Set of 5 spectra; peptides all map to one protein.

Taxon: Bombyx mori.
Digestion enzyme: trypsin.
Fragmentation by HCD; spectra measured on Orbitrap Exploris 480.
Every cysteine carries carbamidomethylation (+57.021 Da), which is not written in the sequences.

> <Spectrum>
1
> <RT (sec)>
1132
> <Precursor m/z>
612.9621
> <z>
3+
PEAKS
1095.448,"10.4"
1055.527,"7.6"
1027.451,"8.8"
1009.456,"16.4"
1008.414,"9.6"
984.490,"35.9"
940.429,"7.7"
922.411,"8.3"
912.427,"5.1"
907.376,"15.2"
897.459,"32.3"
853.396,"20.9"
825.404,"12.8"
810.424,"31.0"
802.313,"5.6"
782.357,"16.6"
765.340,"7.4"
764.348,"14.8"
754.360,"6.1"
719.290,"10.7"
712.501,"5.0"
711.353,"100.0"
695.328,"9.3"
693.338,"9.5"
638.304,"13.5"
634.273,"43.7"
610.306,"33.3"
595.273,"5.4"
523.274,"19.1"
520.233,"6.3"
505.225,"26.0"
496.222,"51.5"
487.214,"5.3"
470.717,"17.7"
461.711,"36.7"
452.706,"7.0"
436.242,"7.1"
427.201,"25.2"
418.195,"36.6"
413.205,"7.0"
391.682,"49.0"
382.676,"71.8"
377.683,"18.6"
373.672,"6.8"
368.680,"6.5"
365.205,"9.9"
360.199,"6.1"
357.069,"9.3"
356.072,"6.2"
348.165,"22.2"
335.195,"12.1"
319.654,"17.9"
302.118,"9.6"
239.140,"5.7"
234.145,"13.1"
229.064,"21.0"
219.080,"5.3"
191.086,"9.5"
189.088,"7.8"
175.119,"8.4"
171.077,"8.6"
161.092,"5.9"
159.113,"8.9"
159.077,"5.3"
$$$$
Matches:
1) RAHGTDGSASSVTSSTTSK (prob. 0.99)
Explained peaks: y2 +SK 234.145; y3 +T 335.195; y4 +T 436.242; y6 +SS 610.306; y7 +T 711.353; y8 +V 810.424; y9 +S 897.459; y10 +S 984.490; y11 +A 1055.527; b3 +RAH 365.205; b5 +GT 523.274; b6 +D 638.304; b6^2 319.654; b7 +G 695.328; b7^2 348.165; b8 +S 782.357; b8^2 391.682; b9 +A 853.396; b9^2 427.201; b10 +S 940.429; b10^2 470.717; b11 +S 1027.451; y7-18 693.338; b8-18 764.348; b8-17 765.340; b8-18^2 382.676; b9-18^2 418.195; b10-18 922.411; b10-18^2 461.711; b11-18 1009.456; b11-18^2 505.225; a8 754.360; a9 825.404; a10 912.427; internal GT 159.077; internal TS-28 161.092; internal TS-18 171.077; internal TS 189.088

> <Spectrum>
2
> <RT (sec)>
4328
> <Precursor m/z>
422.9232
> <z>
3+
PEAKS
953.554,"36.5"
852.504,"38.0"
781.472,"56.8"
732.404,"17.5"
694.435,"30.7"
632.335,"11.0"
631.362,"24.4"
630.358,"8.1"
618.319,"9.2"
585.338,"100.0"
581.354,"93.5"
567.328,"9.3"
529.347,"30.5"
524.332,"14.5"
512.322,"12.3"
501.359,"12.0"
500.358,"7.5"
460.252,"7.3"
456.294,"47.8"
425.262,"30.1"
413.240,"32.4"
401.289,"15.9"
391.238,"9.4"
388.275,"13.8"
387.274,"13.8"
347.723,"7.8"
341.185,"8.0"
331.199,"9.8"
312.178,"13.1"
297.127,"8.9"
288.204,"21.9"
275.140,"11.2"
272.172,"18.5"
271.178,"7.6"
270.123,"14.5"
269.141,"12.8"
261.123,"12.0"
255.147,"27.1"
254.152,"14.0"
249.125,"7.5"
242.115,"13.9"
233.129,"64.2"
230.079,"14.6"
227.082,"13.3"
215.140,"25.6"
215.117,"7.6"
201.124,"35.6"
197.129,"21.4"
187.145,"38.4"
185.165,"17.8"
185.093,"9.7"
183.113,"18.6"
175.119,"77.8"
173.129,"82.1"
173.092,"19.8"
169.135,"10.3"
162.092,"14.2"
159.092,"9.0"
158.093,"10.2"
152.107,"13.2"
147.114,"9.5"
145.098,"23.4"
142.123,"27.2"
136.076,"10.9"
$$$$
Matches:
1) LTVTASLGVIHR (prob. 0.99)
Explained peaks: y1 +R 175.119; y2 +H 312.178; y3 +I 425.262; y4 +V 524.332; y5 +G 581.354; y6 +L 694.435; y6^2 347.723; y7 +S 781.472; y7^2 391.238; y8 +A 852.504; y9 +T 953.554; b2 +LT 215.140; y1-17 158.093; b2-18 197.129; a2 187.145

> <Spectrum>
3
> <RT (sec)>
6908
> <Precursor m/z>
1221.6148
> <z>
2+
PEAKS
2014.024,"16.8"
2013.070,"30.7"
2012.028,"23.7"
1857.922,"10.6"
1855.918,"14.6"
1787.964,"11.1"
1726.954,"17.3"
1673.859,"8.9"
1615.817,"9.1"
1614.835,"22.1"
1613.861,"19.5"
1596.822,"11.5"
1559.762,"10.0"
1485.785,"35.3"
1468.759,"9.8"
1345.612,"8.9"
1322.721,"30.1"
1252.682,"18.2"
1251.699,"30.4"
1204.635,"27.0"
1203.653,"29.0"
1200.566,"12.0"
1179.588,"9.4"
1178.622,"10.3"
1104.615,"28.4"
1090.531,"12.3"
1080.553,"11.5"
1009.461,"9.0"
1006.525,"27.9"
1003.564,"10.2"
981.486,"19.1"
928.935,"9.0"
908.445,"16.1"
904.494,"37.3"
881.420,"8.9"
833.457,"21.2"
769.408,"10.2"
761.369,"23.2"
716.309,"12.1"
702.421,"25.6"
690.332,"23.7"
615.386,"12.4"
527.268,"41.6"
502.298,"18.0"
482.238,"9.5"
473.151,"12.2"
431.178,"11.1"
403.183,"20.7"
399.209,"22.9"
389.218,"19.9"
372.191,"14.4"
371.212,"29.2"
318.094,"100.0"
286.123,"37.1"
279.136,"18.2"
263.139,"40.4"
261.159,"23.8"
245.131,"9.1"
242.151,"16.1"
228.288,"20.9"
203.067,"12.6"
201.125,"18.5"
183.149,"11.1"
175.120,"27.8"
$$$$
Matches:
1) SDDIPGMLQYAFTVAMSLLQNK (prob. 0.90)
Explained peaks: y2 +NK 261.159; y3 +Q 389.218; y4 +L 502.298; y5 +L 615.386; y6 +S 702.421; y7 +M 833.457; y8 +A 904.494; y9 +V 1003.564; y10 +T 1104.615; y11 +F 1251.699; y12 +A 1322.721; y13 +Y 1485.785; y14 +Q 1613.861; y15 +L 1726.954; y18 +PGM 2012.028; y18^2 1006.525; b2 +SD 203.067; b3 +D 318.094; b4 +I 431.178; b7 +PGM 716.309; y3-17 372.191; y13-17 1468.759; y14-17 1596.822; a4 403.183; internal TV 201.125; internal LQ 242.151; internal ML 245.131; internal PGM 286.123; internal IPGM 399.209; internal PGMLQ 527.268; internal PGMLQY 690.332

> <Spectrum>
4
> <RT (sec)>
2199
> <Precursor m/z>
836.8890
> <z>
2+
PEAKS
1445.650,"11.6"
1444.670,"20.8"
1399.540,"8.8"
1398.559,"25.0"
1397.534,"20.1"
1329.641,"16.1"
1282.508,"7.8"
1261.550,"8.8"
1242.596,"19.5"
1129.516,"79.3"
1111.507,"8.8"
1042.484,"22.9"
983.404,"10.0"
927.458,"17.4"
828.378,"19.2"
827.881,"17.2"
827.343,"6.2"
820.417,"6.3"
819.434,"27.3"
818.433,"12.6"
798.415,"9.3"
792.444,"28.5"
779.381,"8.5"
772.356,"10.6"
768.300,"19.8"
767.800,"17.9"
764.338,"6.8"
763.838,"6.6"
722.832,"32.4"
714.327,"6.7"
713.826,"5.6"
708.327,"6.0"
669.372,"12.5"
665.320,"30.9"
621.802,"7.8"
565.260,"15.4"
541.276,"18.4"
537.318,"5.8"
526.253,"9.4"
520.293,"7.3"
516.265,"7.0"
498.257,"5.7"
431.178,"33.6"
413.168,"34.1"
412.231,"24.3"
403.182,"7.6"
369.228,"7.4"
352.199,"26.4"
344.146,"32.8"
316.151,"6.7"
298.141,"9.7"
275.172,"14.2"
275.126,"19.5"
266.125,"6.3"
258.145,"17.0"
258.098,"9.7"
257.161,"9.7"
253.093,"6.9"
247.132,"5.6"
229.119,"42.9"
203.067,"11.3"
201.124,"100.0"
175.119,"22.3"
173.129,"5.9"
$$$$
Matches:
1) DIDSLSDEEKEHQK (prob. 0.99)
Explained peaks: y2 +QK 275.172; y3 +H 412.231; y4 +E 541.276; y5 +K 669.372; y6 +E 798.415; y7 +E 927.458; y8 +D 1042.484; y9 +S 1129.516; y9^2 565.260; y10 +L 1242.596; y10^2 621.802; y11 +S 1329.641; y11^2 665.320; y12 +D 1444.670; y12^2 722.832; y13^2 +I 779.381; b2 +DI 229.119; b3 +D 344.146; b4 +S 431.178; b11 1261.550; b13^2 +HQ 763.838; y2-18 257.161; y2-17 258.145; y9-18 1111.507; y12-18^2 713.826; y12-17^2 714.327; b4-18 413.168; b5-18 526.253; a2 201.124; a3 316.151; a4 403.182; precursor-18^2 827.881; precursor-17^2 828.378; internal DS 203.067; internal HQ 266.125; b13^2 13C 764.338

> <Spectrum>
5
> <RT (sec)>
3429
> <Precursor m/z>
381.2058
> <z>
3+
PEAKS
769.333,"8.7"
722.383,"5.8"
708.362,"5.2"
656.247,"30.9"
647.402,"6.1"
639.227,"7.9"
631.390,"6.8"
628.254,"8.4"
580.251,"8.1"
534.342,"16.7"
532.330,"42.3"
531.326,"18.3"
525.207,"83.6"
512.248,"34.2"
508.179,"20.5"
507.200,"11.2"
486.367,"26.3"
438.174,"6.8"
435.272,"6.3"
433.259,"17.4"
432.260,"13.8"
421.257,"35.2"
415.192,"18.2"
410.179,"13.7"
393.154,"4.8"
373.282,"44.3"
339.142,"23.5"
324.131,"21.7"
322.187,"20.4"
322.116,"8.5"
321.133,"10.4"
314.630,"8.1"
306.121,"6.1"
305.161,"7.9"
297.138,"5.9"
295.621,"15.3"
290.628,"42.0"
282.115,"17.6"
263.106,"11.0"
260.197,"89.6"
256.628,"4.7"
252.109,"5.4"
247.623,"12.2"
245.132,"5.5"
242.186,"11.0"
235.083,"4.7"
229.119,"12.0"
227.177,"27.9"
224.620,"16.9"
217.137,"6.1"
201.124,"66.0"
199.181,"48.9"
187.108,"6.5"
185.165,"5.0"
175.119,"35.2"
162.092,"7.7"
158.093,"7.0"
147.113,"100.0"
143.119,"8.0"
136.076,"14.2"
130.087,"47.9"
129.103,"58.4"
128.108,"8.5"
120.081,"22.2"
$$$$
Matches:
1) SNHADMLILK (prob. 0.99)
Explained peaks: y1 +K 147.113; y2 +L 260.197; y3 +I 373.282; y4 +L 486.367; b3 +SNH 339.142; b4 +A 410.179; b5 +D 525.207; b5^2 263.106; b6 +M 656.247; b7 +L 769.333; y1-18 129.103; y1-17 130.087; y2-18 242.186; b3-18 321.133; b3-17 322.116; b4-17 393.154; b5-18 507.200; b5-17 508.179; b6-17 639.227; a6 628.254; internal LI-28 199.181; internal ML-28 217.137; internal LI 227.177; internal ML 245.132; internal NH 252.109; internal HAD 324.131; internal NHAD 438.174

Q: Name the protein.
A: 26S proteasome non-ATPase regulatory subunit 1 (A0A8R2AM35).

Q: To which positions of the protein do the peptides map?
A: SDDIPGMLQYAFTVAMSLLQNK (169-190), DIDSLSDEEKEHQK (311-324), SNHADMLILK (349-358), LTVTASLGVIHR (406-417), RAHGTDGSASSVTSSTTSK (848-866).

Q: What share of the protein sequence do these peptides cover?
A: Sequence coverage is 8% (77 of 995 residues).